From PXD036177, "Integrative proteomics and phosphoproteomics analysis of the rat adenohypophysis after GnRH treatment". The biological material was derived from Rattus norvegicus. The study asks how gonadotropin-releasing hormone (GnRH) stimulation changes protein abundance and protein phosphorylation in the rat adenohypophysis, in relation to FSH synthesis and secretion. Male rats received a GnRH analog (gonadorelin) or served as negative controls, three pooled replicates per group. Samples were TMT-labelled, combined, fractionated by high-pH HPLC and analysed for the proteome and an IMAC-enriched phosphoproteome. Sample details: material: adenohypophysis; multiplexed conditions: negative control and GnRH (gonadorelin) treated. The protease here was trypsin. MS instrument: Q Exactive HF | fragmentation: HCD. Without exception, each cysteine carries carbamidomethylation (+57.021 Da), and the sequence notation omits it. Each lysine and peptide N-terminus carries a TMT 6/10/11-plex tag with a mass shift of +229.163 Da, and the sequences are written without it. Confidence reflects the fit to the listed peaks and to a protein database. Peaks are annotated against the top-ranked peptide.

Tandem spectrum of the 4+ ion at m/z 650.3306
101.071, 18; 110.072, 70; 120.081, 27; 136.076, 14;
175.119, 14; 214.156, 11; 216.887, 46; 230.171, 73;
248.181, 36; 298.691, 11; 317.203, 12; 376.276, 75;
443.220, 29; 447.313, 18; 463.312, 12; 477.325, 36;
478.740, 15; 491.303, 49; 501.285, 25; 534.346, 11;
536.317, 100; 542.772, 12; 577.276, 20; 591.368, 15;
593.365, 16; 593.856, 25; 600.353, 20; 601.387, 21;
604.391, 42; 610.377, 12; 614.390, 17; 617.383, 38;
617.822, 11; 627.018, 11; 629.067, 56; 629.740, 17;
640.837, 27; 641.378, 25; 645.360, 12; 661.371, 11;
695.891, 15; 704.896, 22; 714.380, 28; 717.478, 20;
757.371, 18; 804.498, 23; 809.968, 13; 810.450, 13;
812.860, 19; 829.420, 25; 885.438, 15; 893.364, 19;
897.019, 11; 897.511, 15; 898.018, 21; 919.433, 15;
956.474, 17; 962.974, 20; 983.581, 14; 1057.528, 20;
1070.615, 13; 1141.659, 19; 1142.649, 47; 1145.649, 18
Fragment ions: 101.071 [Imm-Q], 110.072 [Imm-H], 120.081 [Imm-F], 136.076 [Imm-Y], 230.171 [whole tag], 298.691 [y3-18^2], 376.276 [y1], 477.325 [y2], 501.285 [b3], 614.390 [y3], 812.860 [b12^2], 1070.615 [y7-18]
Leading candidate: GVDPDCAHHYQDVLFHTK with an M+1 precursor - uncertain
Neutral mass: 2597.293 Da (M+1 peak)